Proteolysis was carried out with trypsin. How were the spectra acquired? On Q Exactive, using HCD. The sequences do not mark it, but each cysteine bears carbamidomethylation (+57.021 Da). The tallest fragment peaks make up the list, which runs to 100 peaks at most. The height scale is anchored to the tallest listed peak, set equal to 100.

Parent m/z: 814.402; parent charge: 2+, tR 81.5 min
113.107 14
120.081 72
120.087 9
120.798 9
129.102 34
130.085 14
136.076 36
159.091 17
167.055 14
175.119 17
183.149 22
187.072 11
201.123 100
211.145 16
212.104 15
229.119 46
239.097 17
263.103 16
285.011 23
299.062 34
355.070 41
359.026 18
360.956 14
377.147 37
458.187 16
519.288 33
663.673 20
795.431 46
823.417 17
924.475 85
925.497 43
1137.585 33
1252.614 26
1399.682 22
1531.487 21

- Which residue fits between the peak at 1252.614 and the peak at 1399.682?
  Gap: 147.068 | Match: phenylalanine (F) | Residue mass: 147.068

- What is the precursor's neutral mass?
  1626.789 Da, i.e. (m/z − 1.00728) × 2.

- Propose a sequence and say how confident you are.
  * DIFDNVEYLSSLGR: 0.99

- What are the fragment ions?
  120.081 [imm. F] | 136.076 [imm. Y] | 175.119 [y1] | 201.123 [a2] | 229.119 [b2] | 263.103 [int. FD] | 377.147 [int. FDN] | 458.187 [int. DNVE] | 519.288 [y5] | 795.431 [y7] | 924.475 [y8] | 1137.585 [y10] | 1252.614 [y11] | 1399.682 [y12]